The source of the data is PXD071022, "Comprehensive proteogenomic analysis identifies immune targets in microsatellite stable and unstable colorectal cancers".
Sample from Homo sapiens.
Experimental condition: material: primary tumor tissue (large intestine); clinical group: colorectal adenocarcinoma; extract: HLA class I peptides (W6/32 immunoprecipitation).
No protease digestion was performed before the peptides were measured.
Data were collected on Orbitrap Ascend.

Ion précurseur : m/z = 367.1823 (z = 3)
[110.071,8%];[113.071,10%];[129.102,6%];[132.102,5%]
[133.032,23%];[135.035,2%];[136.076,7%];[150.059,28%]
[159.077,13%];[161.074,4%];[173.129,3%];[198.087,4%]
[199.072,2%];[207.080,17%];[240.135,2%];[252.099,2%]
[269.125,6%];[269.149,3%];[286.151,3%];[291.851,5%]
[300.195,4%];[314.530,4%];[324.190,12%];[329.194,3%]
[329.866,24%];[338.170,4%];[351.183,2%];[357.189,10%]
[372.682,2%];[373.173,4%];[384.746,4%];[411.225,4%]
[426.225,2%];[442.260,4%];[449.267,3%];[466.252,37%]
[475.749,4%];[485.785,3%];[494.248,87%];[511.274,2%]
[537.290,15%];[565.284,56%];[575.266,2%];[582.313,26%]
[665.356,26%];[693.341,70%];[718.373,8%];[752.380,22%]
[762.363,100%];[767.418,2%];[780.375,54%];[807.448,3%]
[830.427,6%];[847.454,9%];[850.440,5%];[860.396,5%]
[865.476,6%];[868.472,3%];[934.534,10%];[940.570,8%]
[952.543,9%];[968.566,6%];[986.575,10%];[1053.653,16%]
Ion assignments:
ion	m/z
y(1) +M	150.059
y(2) +G	207.080
b(2) +RE	286.151
b(3) +A	357.189
b(4) +H	494.248
b(5) +A	565.284
b(6) +Q	693.341
b(7) +S	780.375
b(9) 2+ +IG	475.749
b(2)-NH3	269.125
b(6)-H2O 2+	338.170
b(7)-H2O	762.363
a(3)	329.194
a(4)	466.252
a(5)	537.290
a(7)	752.380
imm H	110.071
Interpretation: REAHAQSIGM
Conf.: 99%
Competing matches: none found
Modifications: none
Formula: C44H74N16O15S
Calculated mass: 1098.5240 Da
Error: +0.9 ppm
Matched intensity: 62%
Bonds covered: 8 of 9
Organism: Homo sapiens